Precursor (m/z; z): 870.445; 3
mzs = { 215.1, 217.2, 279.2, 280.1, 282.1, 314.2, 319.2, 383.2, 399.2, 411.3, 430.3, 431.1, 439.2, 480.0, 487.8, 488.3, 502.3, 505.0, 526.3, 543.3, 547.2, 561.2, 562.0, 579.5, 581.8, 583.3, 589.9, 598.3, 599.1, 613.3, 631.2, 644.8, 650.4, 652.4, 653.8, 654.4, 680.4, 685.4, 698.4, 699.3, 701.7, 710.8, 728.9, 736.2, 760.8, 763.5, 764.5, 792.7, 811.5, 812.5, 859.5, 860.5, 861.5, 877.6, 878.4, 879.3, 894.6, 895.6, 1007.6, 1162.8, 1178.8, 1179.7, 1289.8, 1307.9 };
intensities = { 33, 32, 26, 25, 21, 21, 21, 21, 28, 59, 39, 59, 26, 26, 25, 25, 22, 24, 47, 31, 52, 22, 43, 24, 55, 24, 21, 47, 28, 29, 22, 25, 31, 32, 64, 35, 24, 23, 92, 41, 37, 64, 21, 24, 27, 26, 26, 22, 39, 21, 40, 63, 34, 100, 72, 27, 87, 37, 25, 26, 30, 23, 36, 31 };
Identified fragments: y2 +LF = 279.2; b5 = 579.5; b6 +A = 650.4; b7 +L = 763.5; b8 +N = 877.6; b8²⁺ = 439.2; b9²⁺ +P = 488.3; b11 +FG = 1178.8; b11²⁺ = 589.9; b12²⁺ +Q = 653.8; b13²⁺ +I = 710.8; b12-H2O²⁺ = 644.8; b5-H2O or b10²⁺ = 561.2; b8+i = 878.4; b11+i = 1179.7
Assignment: QEAHLALNPFGQIPALEDGDLTLF (0.90)
Elemental formula: C119H181N29O37 | Calculated mass: 2608.3173 Da | Bond coverage: 9 of 23 | Measured neutral mass: 2608.313 Da

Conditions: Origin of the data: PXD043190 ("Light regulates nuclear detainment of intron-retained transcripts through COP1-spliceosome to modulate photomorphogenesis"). This one is from Arabidopsis thaliana. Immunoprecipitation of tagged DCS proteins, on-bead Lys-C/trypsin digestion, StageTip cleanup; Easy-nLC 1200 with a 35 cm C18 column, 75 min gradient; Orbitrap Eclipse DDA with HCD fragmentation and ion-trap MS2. The sample: genotype: DCS4 overexpression (Flag tag); treatment: immunoprecipitation bait DCS4 (Flag tag). Proteins were cut into peptides with trypsin. Peptides were fragmented with HCD. Expect fragment mass errors of up to 0.5 m/z.